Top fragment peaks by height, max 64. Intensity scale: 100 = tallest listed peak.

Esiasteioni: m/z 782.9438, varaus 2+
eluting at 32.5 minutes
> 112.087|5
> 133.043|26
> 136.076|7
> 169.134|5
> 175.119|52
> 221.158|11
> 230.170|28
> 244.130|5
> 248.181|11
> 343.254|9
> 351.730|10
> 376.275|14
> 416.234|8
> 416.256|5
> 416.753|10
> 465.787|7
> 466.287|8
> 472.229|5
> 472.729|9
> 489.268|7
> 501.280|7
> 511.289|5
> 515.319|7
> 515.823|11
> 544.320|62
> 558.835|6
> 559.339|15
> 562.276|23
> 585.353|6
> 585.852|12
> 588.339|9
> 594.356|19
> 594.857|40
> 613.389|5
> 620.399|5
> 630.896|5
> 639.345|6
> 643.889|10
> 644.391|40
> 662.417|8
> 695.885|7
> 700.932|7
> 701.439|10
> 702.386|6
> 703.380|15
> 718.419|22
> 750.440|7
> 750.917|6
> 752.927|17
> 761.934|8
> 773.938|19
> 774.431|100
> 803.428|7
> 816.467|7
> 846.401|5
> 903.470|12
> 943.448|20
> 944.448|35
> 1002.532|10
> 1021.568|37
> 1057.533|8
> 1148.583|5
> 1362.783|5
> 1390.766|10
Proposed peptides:
* [TMT6plex]-LYRPFDNAALR [90%]
Chemical formula: C69[13C]4H114N19[15N]O18; Monoisotopic mass: 1563.8725 Da; Error: +0.4 ppm; Backbone bonds with an ion: 5 of 10; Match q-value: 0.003; Protein's organism: Oceanidesulfovibrio marinus; Measured neutral mass: 1563.873 Da
Peak annotations:
> 112.087|5 = R-NH3 immonium
> 133.043|26 = ?
> 136.076|7 = Y immonium
> 169.134|5 = ?
> 175.119|52 = y1
> 221.158|11 = ?
> 230.170|28 = tag ion
> 244.130|5 = ?
> 248.181|11 = ?
> 343.254|9 = b1
> 351.730|10 = ?
> 376.275|14 = ?
> 416.234|8 = ?
> 416.256|5 = ?
> 416.753|10 = ?
> 465.787|7 = ?
> 466.287|8 = ?
> 472.229|5 = ?
> 472.729|9 = ?
> 489.268|7 = ?
> 501.280|7 = ?
> 511.289|5 = b6++
> 515.319|7 = ?
> 515.823|11 = ?
> 544.320|62 = y5
> 558.835|6 = ?
> 559.339|15 = ?
> 562.276|23 = ?
> 585.353|6 = ?
> 585.852|12 = ?
> 588.339|9 = ?
> 594.356|19 = ?
> 594.857|40 = ?
> 613.389|5 = ?
> 620.399|5 = ?
> 630.896|5 = ?
> 639.345|6 = b9++
> 643.889|10 = ?
> 644.391|40 = ?
> 662.417|8 = b3
> 695.885|7 = b10++
> 700.932|7 = ?
> 701.439|10 = ?
> 702.386|6 = ?
> 703.380|15 = ?
> 718.419|22 = ?
> 750.440|7 = ?
> 750.917|6 = ?
> 752.927|17 = ?
> 761.934|8 = ?
> 773.938|19 = precursor-H2O++
> 774.431|100 = precursor-NH3++
> 803.428|7 = ?
> 816.467|7 = ?
> 846.401|5 = ?
> 903.470|12 = y8
> 943.448|20 = ?
> 944.448|35 = ?
> 1002.532|10 = ?
> 1021.568|37 = b6
> 1057.533|8 = ?
> 1148.583|5 = ?
> 1362.783|5 = ?
> 1390.766|10 = b10

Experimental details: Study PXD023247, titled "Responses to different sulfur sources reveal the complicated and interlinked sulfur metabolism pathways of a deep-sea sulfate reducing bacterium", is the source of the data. This sample is of Oceanidesulfovibrio marinus origin. The sample: run type: fraction series; strain: CS1; material: cells. Digestion enzyme: trypsin. Instrument and fragmentation method: Q Exactive Plus, HCD.